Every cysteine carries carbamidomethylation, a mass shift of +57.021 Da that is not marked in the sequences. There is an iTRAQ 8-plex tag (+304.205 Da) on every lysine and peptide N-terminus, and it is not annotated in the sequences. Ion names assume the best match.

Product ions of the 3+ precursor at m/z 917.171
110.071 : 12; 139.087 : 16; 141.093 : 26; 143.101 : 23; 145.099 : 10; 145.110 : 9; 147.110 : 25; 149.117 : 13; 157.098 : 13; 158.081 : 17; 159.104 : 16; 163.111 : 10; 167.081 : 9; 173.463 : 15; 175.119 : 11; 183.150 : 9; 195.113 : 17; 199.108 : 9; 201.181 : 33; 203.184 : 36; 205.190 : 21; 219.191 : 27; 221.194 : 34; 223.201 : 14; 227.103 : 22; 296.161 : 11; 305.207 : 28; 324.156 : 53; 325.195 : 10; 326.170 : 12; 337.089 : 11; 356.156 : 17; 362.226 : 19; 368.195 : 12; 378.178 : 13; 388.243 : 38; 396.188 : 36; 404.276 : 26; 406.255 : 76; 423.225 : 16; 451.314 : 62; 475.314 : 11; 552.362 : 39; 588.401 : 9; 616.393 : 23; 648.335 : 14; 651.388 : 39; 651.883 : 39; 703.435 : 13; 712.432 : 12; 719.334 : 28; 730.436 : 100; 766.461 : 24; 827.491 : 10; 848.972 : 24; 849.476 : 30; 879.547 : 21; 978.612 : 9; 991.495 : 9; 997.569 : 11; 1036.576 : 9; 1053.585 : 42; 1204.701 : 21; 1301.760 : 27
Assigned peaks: 451.314 -> y1, 552.362 -> y2, 766.461 -> y4, 879.547 -> y5, 978.612 -> y6, 1204.701 -> y8, 1301.760 -> y9, 651.388 -> y9(2+), 848.972 -> y13(2+), 406.255 -> b1, 616.393 -> b3, 730.436 -> b4, 827.491 -> b5, 1053.585 -> b7, 712.432 -> b4-H2O, 1036.576 -> b7-NH3, 475.314 -> a2, 588.401 -> a3, 324.156 -> internal PPE, 326.170 -> internal PEV, 396.188 -> internal PPSN, 423.225 -> internal PPEV, 648.335 -> internal PLNPPE, 849.476 -> y13(2+) 13C
Hits: {"TPLNPPEPPSNPPEVLDVTK": "99%"}
Elemental formula: C110[13C]14H201N29[15N]2O38
Theoretical neutral mass: 2748.5159 Da
Explained intensity: 50%
Bond coverage: 12 of 19
Stretches of unproven order: P2-L3, P6-E7, P8-N11, P13-E14, D17-V18

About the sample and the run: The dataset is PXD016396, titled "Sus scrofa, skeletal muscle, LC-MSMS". The material is from Sus scrofa domesticus. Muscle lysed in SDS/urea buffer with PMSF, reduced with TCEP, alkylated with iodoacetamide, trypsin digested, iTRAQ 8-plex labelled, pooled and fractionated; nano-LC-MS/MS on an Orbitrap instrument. Recorded for this sample: run type: fraction series; strain: Duroc x Landrace x Large White crossbred; material: longissimus dorsi skeletal muscle; multiplexed diets: control (1.31% lysine), lysine deficiency (0.83% lysine), lysine rescue, pooled reference; fraction: 12. The digestion used trypsin. How were the spectra acquired? On Orbitrap Fusion, using HCD.